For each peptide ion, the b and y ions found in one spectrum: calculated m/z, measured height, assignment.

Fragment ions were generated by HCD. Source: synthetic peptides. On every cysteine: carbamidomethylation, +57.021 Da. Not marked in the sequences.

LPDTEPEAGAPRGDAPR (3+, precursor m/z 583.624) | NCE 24
211.144 9 b2
326.171 6 b3
343.209 13 y3
427.219 4 b4
484.257 9 y10++
556.261 17 b5
597.305 100 y12++
661.826 19 y13++
703.831 11 b14++
712.350 30 y14++
769.863 57 y15++
818.390 23 y16++

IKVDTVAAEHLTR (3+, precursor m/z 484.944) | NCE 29
175.119 8 y1
242.186 40 b2
263.658 22 y4++
276.167 14 y2
328.180 5 y5++
341.255 13 b3
363.698 9 y6++
389.251 20 y3
399.217 26 y7++
448.751 19 y8++
456.282 2 b4
499.275 31 y9++
526.310 23 y4
532.790 3 b10++
556.788 44 y10++
606.323 100 y11++
655.352 14 y5
670.370 27 y12++
726.389 22 y6
797.426 37 y7
896.495 8 y8
927.515 1 b9
997.543 6 y9
1112.569 5 y10

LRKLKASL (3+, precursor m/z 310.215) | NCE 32
132.102 94 y1
219.134 22 y2
256.189 16 b4++
270.192 73 b2
320.237 55 b5++
355.755 33 b6++
398.287 100 b3
399.271 49 b7++
408.277 21 y7++
418.266 22 y4
511.371 51 b4
639.466 49 b5

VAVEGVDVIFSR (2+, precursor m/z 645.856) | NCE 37
171.113 78 b2
175.119 12 y1
262.151 8 y2
270.181 13 b3
399.224 2 b4
409.219 16 y3
456.245 4 b5
522.303 21 y4
621.372 51 y5
736.399 50 y6
835.467 14 y7
892.489 100 y8
1021.531 75 y9
1120.600 26 y10
1191.637 11 y11

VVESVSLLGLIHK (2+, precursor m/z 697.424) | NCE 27
147.113 11 y1
199.144 59 b2
284.172 24 y2
328.187 20 b3
397.256 11 y3
415.219 19 b4
440.784 2 y8++
490.319 3 y9++
510.340 7 y4
514.287 8 b5
533.835 9 y10++
567.361 51 y5
598.356 50 y11++
601.319 5 b6
647.890 21 y12++
680.445 38 y6
714.403 3 b7
793.529 21 y7
827.487 3 b8
880.561 100 y8
884.509 4 b9
979.630 21 y9
997.593 3 b10
1066.662 39 y10
1110.677 2 b11
1195.704 64 y11
1247.736 7 b12
1294.773 3 y12

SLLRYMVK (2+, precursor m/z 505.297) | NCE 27
147.113 57 y1
201.123 10 b2
246.181 20 y2
377.222 2 y3
382.710 6 b6++
405.239 6 y6++
432.244 3 b7++
461.781 5 y7++
470.309 5 b4
540.285 3 y4
633.372 8 b5
696.386 6 y5
764.412 62 b6
809.470 27 y6
863.481 100 b7

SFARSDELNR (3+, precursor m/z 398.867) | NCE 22
235.108 6 b2
289.162 2 y2
402.246 3 y3
445.228 3 y7++
480.746 100 y8++
531.289 2 y4
554.281 14 y9++

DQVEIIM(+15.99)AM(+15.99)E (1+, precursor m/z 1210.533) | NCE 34
244.093 62 b2
295.096 35 y2
343.161 45 b3
366.133 34 y3
472.204 100 b4
513.168 30 y4
585.288 45 b5
626.252 14 y5
698.372 13 b6
739.336 4 y6
845.407 5 b7
916.444 3 b8